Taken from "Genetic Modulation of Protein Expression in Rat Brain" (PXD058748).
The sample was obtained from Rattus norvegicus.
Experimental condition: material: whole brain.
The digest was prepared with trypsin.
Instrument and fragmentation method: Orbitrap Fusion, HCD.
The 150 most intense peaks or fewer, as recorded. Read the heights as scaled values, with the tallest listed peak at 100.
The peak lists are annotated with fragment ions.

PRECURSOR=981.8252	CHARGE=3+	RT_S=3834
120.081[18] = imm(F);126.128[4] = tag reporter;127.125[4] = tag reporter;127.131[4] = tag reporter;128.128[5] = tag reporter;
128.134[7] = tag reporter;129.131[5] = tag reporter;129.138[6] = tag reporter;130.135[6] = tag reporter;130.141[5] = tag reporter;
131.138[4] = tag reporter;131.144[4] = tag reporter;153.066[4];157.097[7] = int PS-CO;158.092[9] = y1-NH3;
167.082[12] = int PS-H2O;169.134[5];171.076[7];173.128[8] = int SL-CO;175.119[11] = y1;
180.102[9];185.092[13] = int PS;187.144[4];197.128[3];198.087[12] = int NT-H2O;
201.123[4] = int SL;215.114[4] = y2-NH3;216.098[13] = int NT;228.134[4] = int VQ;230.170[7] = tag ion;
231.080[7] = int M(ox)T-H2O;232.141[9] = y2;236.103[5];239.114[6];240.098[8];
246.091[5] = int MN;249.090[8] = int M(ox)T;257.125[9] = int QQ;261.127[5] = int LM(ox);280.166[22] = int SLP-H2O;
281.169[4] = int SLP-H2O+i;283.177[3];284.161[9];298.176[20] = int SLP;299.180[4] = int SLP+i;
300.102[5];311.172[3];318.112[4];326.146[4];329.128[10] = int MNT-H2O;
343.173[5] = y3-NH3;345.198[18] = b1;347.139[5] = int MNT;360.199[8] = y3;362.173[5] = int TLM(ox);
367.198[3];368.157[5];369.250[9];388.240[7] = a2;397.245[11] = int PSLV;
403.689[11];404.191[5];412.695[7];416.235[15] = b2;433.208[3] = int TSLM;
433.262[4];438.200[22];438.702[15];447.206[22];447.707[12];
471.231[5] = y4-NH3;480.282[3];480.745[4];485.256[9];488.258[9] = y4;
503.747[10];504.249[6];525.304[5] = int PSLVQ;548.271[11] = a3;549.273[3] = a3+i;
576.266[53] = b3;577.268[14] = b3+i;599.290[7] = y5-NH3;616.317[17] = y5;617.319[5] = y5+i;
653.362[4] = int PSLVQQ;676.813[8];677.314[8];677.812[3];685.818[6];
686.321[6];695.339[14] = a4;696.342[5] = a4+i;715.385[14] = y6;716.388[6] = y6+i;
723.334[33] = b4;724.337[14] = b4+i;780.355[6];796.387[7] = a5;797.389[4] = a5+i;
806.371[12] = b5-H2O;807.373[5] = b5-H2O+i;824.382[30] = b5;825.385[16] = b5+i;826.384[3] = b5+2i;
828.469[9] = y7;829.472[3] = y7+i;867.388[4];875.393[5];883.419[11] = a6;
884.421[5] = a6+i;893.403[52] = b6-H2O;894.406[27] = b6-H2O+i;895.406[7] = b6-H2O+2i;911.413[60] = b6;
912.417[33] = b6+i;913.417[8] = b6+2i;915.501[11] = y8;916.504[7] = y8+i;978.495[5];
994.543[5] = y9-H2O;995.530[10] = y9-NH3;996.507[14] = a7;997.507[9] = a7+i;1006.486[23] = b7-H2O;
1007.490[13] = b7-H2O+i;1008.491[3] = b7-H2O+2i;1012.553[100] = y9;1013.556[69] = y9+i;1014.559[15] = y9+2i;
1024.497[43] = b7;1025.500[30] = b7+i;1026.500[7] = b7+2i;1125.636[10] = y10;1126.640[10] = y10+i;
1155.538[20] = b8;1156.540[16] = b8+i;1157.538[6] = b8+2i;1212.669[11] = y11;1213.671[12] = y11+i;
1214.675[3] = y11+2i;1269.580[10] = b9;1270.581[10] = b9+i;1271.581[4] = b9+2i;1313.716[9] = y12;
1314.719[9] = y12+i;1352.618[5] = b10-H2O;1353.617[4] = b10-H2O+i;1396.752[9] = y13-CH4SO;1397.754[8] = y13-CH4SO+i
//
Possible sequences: {"(tmt)-DAC(cam)FTSLMNTLM(ox)TSLPSLVQQQGR": 0.99}
Mods: a TMT 6/10/11-plex tag on the N-terminus, carbamidomethylation on C3 and oxidation on M12; Molecular formula: C121[13C]4H208N33[15N]O41S3; Mass error: +1.2 ppm; Share of listed intensity explained: 83%; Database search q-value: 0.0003; Source protein: Neurochondrin (Ncdn, O35095); Protein positions: 539-562; Taxon: Rattus norvegicus